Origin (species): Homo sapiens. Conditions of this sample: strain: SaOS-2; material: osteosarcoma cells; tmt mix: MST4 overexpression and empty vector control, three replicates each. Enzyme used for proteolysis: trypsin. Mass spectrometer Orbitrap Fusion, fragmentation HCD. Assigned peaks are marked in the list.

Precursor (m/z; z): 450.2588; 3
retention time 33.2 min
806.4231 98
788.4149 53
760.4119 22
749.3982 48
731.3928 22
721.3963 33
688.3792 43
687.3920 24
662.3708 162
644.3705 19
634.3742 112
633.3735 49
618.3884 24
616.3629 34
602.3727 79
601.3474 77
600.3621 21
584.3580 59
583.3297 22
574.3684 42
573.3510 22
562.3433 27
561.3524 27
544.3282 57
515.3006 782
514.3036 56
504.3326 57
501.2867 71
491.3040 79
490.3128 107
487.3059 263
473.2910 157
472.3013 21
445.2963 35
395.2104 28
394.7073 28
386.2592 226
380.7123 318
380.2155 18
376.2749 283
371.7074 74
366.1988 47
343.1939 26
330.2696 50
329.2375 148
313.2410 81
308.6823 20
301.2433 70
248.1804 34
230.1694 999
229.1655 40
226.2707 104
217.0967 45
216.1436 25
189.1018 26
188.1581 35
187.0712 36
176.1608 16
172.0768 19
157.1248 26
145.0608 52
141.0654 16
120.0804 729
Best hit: no confident match
Neutral mass: 1347.755 Da